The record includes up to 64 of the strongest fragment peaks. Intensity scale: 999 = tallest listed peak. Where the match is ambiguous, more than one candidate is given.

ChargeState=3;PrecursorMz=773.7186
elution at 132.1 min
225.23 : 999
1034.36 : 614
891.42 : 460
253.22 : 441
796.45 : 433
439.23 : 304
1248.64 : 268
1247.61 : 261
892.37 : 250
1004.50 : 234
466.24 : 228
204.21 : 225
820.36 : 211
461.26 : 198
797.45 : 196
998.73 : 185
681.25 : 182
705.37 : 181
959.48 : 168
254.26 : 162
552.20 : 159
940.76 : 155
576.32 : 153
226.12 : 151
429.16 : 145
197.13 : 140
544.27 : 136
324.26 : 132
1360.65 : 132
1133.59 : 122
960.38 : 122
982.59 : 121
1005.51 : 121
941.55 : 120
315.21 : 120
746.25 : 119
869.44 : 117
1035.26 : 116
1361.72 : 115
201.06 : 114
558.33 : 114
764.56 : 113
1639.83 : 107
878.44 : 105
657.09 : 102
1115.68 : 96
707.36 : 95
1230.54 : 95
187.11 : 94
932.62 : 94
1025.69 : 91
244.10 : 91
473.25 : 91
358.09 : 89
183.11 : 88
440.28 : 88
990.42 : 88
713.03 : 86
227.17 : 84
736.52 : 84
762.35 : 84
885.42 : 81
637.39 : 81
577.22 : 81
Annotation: a2+ = 225.23, y17++ = 1034.36, y7+ = 891.42, b2+ = 253.22, b7+ = 796.45, b4+ = 439.23, y10+ = 1247.61, y7+ isotope = 892.37, y8+ = 1004.50, y2+ = 204.21, y13++ = 820.36, y4+ = 461.26, b7+ isotope = 797.45, y16++ = 998.73, b6+ or y11++ = 681.25, y6+ = 705.37, b8+ = 959.48, y5+ = 576.32, b3+ = 324.26, y11+ = 1360.65, y9+ = 1133.59, b8+ isotope = 960.38, y8+ isotope = 1005.51, y3-H2O+ = 315.21, y11+ isotope = 1361.72, y5-H2O+ or y9-H2O++ = 558.33, y10-NH3+ = 1230.54, y2-NH3+ = 187.11, b4+ isotope = 440.28, y12++ = 762.35
Suggested sequence: (+26)-ILADLEDYLNELWEDKEGK
Est. probability: 0.90
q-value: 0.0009
Neutral mass: 2318.134 Da
Order not fixed by the main ion series: I1-L2, L5-E6, K16-E17, G18-K19

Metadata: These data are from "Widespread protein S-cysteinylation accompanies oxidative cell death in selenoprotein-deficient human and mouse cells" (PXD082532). The study covers Homo sapiens and Mus musculus. Recorded for this sample: extract: in-gel tryptic digest. Proteins were cut into peptides with trypsin. Fragmentation by HCD; spectra measured on Orbitrap Fusion Lumos. Fragments were measured at unit resolution, so match them within 0.5 m/z.